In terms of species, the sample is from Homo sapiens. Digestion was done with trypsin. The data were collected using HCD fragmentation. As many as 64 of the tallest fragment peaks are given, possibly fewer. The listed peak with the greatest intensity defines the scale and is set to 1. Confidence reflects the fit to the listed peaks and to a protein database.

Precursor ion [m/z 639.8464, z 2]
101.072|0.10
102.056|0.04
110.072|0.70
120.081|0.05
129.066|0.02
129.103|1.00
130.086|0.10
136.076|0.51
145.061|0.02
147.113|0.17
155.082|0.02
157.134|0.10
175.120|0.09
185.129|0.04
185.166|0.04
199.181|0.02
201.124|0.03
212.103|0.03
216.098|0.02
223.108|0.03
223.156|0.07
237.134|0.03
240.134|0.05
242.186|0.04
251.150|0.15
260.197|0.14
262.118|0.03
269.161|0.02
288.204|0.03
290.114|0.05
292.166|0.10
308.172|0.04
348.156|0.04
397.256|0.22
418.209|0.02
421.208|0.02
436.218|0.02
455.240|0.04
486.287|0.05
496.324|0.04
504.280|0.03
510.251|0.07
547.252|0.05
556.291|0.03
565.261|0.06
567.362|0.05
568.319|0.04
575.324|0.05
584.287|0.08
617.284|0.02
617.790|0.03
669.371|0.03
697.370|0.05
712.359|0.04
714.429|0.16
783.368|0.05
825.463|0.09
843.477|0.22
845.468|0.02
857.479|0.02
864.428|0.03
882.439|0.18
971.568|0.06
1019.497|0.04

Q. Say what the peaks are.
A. 102.056 (imm(E)), 110.072 (imm(H)), 120.081 (imm(F)), 129.103 (y1-18), 130.086 (y1-17), 136.076 (imm(Y)), 145.061 (b2), 147.113 (y1), 223.156 (int. HL-28), 237.134 (int. VH), 242.186 (y2-18), 251.150 (int. HL), 260.197 (y2), 290.114 (b3-18), 292.166 (int. YK), 308.172 (int. AVH), 348.156 (b6-17(2+)), 397.256 (y3), 418.209 (b4-18), 421.208 (int. YKE), 436.218 (b4), 455.240 (int. FAVH), 486.287 (y8(2+)), 496.324 (y4), 510.251 (b9(2+)), 547.252 (b5-18), 565.261 (b5), 567.362 (y5), 714.429 (y6), 783.368 (b7), 825.463 (y7-18), 843.477 (y7), 864.428 (b8-18), 882.439 (b8), 971.568 (y8), 1019.497 (b9)

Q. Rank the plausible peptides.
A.
1) GSYKEFAVHLK: 0.99